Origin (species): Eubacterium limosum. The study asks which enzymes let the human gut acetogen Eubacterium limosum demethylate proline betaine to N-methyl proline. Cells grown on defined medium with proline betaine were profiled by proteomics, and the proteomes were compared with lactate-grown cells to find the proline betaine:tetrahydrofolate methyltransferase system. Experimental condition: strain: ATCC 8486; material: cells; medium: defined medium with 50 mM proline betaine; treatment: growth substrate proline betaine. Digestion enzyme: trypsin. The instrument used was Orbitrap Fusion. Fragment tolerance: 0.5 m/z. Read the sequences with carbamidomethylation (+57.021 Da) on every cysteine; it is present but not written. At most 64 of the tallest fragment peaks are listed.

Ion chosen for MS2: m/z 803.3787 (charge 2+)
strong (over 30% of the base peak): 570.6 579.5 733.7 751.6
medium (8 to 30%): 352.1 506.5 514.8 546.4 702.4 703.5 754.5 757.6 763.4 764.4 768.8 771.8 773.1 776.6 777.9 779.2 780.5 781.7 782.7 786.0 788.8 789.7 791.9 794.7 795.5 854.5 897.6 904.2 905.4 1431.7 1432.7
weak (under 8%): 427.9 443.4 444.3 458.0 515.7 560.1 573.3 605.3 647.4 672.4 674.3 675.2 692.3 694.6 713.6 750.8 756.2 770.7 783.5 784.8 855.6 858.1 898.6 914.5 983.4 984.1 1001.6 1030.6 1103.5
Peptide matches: {"YVADENPDEEIRR": "99%"}
Chemical formula: C67H104N20O26
Explained intensity: 37%
Bond coverage: 7 of 12
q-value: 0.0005
Residues whose order the peaks leave open: Y1-V2, A3-D4, P7-D8, E10-R12
Fragment annotation: 458.0 [y_7²⁺], 514.8 [y_8²⁺], 560.1 [b_5-H2O], 570.6 [y_9-H2O²⁺], 573.3 [y_4], 579.5 [y_9²⁺], 672.4 [y_11²⁺], 674.3 [b_6-H2O], 675.2 [b_6-NH3], 692.3 [b_6], 702.4 [y_5], 703.5 [y_5 isotope], 794.7 [precursor-H2O²⁺], 904.2 [b_8], 914.5 [y_7], 1431.7 [b_12]